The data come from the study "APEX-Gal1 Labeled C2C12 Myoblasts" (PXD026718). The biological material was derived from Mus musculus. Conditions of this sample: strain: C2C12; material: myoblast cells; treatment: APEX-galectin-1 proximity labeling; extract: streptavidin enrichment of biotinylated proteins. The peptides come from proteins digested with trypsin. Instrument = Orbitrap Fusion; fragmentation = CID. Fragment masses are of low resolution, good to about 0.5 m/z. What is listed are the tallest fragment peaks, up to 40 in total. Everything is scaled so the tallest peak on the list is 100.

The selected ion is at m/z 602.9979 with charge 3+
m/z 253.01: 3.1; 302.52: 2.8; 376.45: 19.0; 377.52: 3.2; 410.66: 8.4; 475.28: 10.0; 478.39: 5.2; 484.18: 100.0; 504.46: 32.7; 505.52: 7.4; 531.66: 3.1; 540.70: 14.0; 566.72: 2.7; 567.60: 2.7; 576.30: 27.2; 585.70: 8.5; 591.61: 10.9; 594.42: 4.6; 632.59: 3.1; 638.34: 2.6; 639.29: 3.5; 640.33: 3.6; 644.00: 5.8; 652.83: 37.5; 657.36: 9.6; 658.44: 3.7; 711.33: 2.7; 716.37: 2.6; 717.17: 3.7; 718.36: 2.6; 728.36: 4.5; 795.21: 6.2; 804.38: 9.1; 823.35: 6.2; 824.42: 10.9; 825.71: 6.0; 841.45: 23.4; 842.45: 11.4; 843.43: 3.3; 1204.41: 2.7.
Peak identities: 376.45 = y1+, 377.52 = y1+ isotope, 410.66 = y5++, 484.18 = y6++, 504.46 = y2+, 505.52 = y2+ isotope, 540.70 = y7++, 576.30 = y8++, 632.59 = y9++, 639.29 = b6-H2O+, 640.33 = b6-NH3+, 657.36 = b6+, 658.44 = b6+ isotope, 711.33 = b7-NH3+, 716.37 = b13++, 728.36 = b7+, 804.38 = y12++, 824.42 = b8-NH3+, 841.45 = b8+, 842.45 = b8+ isotope
Call: SINDNIAIFTDVQK[TMT6plex] (99%)
Chemical formula: C77[13C]4H132N19[15N]O26; Calculated monoisotopic mass: 1805.9726 Da; Bond coverage: 8 of 13; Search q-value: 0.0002; Protein: Cytoskeleton-associated protein 4 (Ckap4, Q8BMK4); Species: Mus musculus; Observed mass: 1805.972 Da